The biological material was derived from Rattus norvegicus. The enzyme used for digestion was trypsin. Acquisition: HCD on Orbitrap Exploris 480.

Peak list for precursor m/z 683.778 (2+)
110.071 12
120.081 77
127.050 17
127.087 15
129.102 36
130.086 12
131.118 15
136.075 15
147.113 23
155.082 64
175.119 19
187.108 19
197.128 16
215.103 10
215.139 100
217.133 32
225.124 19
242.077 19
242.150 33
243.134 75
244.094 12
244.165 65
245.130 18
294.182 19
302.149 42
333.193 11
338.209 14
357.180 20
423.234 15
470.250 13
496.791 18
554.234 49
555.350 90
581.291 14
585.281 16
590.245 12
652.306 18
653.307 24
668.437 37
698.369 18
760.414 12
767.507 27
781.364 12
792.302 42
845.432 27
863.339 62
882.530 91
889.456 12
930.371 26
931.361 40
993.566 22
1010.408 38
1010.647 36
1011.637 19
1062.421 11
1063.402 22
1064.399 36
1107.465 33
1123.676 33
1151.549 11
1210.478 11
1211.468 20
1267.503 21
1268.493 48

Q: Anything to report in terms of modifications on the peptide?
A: Yep: methylthio (MMTS) blocking on C9.

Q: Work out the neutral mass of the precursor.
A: Computed: 1365.541 Da. Method: (m/z − 1.00728) × 2.

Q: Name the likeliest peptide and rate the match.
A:
1. GSDPFASDC[Methylthio]FFK: confident

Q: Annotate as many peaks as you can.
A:
m/z 147.113: y1
m/z 294.182: y2
m/z 590.245: y4
m/z 792.302: y6
m/z 863.339: y7
m/z 1010.408: y8
m/z 1107.465: y9
m/z 554.234: y9++
m/z 129.102: y1-H2O
m/z 130.086: y1-NH3
m/z 127.050: b2-H2O
m/z 242.077: b3-H2O
m/z 120.081: imm(F)